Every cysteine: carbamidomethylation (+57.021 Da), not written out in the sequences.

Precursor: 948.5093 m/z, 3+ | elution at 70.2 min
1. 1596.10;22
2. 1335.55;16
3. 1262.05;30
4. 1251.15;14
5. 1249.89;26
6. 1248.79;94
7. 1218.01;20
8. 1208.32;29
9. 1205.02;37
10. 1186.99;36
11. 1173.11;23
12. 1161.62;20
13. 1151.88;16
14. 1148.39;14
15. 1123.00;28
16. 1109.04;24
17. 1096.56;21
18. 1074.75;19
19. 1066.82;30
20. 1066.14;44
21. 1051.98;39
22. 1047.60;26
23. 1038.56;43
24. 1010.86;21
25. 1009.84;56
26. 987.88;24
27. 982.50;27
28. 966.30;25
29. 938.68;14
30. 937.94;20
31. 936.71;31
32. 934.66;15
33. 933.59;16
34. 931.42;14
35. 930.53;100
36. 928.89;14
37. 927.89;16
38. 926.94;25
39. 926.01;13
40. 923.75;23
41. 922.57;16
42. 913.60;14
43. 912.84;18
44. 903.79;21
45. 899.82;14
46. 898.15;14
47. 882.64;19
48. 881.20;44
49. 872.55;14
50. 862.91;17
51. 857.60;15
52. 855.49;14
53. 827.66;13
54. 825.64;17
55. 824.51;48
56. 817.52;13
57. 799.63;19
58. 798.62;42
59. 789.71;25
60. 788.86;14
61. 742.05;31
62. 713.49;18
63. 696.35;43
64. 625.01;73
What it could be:
1) DDLQQIISAVRGADLPIDVQFINFR (near certain, 99%)
Modified residues: none
Molecular formula: C127H203N35O39
Mass error: +2.9 ppm
Intensity explained: 56%
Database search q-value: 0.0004
Source protein: Nucleotide-binding protein BSU11020 (yitK, O06746)
Observed mass: 2842.506 Da
Stretches of unproven order: D1-L3, R11-D14
Interpreted peaks: 625.01: y10^2 | 696.35: y5 | 713.49: b6 | 742.05: b14^2 | 798.62: b15^2 | 824.51: y6 | 825.64: y6 13C | 881.20: y15^2 | 903.79: b17^2 | 923.75: y7 | 930.53: y16^2 | 966.30: y17^2 | 1009.84: y18^2 | 1038.56: y8 | 1066.14: y19^2 | 1074.75: b20^2 | 1123.00: y20^2 | 1148.39: b21^2 | 1151.88: y9 | 1186.99: y21^2 | 1205.02: b22^2 | 1248.79: y10 | 1249.89: y10 13C | 1251.15: y22^2 | 1262.05: b23^2 | 1335.55: b24^2

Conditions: Organism: Bacillus subtilis subsp. subtilis str. 168. Recorded for this sample: strain: 168 trp+; material: cells (intracellular proteins); extract: Lys-C digest; method: LTQ Orbitrap Elite, CID. Note that fragmentation was by CID. Fragment tolerance: 0.5 m/z.